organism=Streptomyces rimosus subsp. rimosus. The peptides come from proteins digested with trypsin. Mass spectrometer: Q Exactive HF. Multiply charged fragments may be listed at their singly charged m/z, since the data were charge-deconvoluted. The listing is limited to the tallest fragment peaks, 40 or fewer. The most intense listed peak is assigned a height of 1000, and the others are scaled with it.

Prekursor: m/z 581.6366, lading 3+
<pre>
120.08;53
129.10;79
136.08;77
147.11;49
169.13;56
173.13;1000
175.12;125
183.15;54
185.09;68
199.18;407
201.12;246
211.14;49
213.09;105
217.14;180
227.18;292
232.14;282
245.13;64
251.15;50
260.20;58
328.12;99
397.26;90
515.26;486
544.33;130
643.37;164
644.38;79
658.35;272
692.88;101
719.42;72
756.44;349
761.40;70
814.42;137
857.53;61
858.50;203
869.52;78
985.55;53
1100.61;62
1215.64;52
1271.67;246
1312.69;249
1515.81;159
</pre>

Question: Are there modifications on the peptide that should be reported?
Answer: No.

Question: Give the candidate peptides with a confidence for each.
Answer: SIETPDDQTIVFHLK
Confidence in the match: near certain, 99%
Not ruled out: none

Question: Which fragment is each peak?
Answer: 173.13 [a2] | 1312.69 [y11] | 201.12 [b2] | 544.33 [y4] | 328.12 [int PDD] | 397.26 [y3] | 129.10 [y1-H2O] | 1100.61 [y9] | 857.53 [y7] | 260.20 [y2] | 120.08 [imm(F)] | 1215.64 [y10] | 147.11 [y1]

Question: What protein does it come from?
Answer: D,D-dipeptide-binding periplasmic protein DdpA (ddpA1, A0ABY3YYQ5), residues 184 to 198.